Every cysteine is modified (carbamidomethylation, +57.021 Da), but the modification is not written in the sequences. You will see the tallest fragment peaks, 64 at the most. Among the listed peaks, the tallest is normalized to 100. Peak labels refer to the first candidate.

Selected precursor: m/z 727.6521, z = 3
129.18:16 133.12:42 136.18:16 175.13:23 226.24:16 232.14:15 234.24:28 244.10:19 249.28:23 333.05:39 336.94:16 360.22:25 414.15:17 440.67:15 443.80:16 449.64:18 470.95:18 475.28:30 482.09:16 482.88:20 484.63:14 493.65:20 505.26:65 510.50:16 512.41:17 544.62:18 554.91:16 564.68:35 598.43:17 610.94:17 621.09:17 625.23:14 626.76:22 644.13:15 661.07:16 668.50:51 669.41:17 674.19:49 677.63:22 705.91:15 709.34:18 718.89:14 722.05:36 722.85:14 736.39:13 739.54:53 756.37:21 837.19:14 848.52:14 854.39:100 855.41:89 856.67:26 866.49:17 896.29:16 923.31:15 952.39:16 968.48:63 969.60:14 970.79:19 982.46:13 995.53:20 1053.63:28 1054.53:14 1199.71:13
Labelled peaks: 129.18 = y1-H2O; 136.18 = imm Y; 175.13 = a2; 234.24 = y2; 333.05 = y3; 505.26 = y5; 564.68 = b10 2+ or y15 3+; 668.50 = y6; 669.41 = y6 iso1; 739.54 = y7; 756.37 = b7; 854.39 = y8; 968.48 = b9; 969.60 = b9 iso1; 982.46 = y9; 1053.63 = y10; 1054.53 = y10 iso1; 1199.71 = b11
Top candidate: SDTEGHEVICAQDAYGDVSK (confidence 99%)
Molecular formula: C89H137N25O37S
Monoisotopic mass: 2179.9328 Da
Precursor mass error: +0.8 ppm
Backbone bonds with an ion: 10 of 19
Species: Methylorubrum extorquens
Observed mass: 2179.934 Da

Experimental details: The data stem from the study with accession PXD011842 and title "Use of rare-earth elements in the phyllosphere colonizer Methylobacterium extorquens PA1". The sample comes from Methylorubrum extorquens PA1. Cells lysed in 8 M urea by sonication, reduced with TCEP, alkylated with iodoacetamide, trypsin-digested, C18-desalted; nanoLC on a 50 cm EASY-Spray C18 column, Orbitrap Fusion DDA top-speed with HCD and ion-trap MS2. Digestion of the proteins employed trypsin. The instrument was Orbitrap Fusion, and the fragmentation method was HCD. Expect fragment mass errors of up to 0.5 m/z.